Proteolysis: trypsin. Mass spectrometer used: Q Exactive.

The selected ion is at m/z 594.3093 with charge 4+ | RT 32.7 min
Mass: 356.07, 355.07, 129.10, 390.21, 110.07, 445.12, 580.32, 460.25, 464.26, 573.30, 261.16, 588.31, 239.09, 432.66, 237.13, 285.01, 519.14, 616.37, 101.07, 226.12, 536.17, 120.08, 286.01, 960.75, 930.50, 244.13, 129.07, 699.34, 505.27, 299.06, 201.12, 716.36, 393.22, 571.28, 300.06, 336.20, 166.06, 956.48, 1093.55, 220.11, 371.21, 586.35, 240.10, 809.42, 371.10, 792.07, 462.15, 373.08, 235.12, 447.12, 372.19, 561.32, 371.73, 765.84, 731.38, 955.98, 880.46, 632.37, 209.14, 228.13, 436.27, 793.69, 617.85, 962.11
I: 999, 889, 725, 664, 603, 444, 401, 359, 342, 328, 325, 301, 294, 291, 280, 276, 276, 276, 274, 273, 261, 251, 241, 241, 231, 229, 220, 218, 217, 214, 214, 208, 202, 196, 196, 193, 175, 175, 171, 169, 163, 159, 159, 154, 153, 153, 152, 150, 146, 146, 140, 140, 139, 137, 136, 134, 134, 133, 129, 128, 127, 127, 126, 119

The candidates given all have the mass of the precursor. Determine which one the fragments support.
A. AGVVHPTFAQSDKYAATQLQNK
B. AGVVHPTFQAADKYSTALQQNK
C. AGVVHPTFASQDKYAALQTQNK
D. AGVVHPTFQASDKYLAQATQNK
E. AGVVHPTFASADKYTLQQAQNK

E fits best. Match counts for b and y ions: 9 for A, 8 for B, 9 for C, 8 for D and 13 for E.

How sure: 0.99
Assigned peaks: 101.07 a2+, 110.07 immonium H, 120.08 immonium F, 129.07 b2+, 129.10 y1-H2O+, 228.13 b3+, 244.13 y2-NH3+, 261.16 y2+, 336.20 internal-VVH, 371.21 y3-H2O+, 372.19 y3-NH3+, 393.22 internal-GVVH, 460.25 y4+, 464.26 b5+, 561.32 b6+, 571.28 y5-NH3+, 588.31 y5+, 699.34 y6-NH3+, 716.36 y6+, 792.07 precursor+++, 809.42 b8+, 880.46 b9+, 930.50 y8+, 955.98 y17++, 956.48 y17++ M+1, 1093.55 y9+